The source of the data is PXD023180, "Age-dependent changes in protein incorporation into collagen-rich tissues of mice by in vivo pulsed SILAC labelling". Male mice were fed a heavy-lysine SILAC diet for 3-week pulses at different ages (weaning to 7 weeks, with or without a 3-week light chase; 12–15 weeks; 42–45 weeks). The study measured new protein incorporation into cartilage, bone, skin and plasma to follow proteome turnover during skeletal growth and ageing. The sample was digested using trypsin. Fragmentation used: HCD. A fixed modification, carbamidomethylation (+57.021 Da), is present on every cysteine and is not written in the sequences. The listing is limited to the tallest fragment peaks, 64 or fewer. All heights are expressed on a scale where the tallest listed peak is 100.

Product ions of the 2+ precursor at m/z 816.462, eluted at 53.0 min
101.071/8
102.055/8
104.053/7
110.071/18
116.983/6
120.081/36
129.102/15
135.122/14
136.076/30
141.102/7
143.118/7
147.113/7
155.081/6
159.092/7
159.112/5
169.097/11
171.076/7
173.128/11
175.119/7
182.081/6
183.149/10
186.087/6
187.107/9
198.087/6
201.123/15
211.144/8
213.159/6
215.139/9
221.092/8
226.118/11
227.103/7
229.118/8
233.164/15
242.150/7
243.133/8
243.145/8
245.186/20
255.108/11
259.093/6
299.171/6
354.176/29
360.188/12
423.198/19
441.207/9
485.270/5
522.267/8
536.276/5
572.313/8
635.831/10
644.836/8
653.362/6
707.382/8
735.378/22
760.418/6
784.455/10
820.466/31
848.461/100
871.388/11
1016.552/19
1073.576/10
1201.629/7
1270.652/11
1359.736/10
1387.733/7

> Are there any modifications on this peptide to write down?
Nope.

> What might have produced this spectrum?
SRNITYLPAGQSVLL
ID confidence: 99%

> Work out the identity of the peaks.
- 245.186: y2
- 784.455: y8
- 572.313: b5
- 735.378: b6
- 848.461: b7
- 1016.552: b9
- 1073.576: b10
- 1201.629: b11
- 644.836: b12++
- 1387.733: b13
- 1270.652: b12-H2O
- 635.831: b12-H2O++
- 707.382: a6
- 820.466: a7
- 1359.736: a13
- 226.118: int. PAG
- 354.176: int. PAGQ
- 441.207: int. PAGQS
- 101.071: immonium Q
- 136.076: immonium Y

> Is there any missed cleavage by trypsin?
1 altogether: after R2.